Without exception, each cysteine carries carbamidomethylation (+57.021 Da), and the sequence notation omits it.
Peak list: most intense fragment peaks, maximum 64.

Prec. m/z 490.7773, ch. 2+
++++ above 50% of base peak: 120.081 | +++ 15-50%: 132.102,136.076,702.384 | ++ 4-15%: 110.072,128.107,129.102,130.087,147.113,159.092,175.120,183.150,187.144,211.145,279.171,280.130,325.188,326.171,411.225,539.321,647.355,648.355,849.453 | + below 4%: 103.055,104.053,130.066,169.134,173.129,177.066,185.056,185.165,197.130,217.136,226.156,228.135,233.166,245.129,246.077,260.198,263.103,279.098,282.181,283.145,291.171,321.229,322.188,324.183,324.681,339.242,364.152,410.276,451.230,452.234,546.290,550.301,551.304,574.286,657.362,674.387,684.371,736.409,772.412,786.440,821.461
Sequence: KPLAEYFL
Posterior probability: 99%
Modifications: none | Mass error: +2.2 ppm | Share of listed intensity explained: 65% | Bonds covered: 6 of 7 | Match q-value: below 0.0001 | Protein match: Serine/threonine-protein phosphatase (A0A8R1WJ31) | Residues: 300-307 | Organism: Bombyx mori | Neutral mass: 979.540 Da | Order not shown by the fragments: K1-P2
Peak assignments:
- y1, 132.102
- y2, 279.171
- b2, 226.156
- b3, 339.242
- b4, 410.276
- b5, 539.321
- b6, 702.384
- b7, 849.453
- b3-18, 321.229
- b4-17^2, 197.130
- b6-18, 684.371
- a6, 674.387
- a7, 821.461
- internal PL-28, 183.150
- internal PL, 211.145
- internal PLA, 282.181
- internal AEY, 364.152
- internal PLAE, 411.225
- internal PLAEY, 574.286
- immonium F, 120.081
- immonium Y, 136.076

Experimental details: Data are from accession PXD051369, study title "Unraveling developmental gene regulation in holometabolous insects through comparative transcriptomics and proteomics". Taxon: Bombyx mori. Conditions of this sample: material: whole animal; time: pupa, day 3 post-pupation; stage: pupa. Proteolysis was carried out with trypsin. Instrument: Orbitrap Exploris 480; fragmentation: HCD.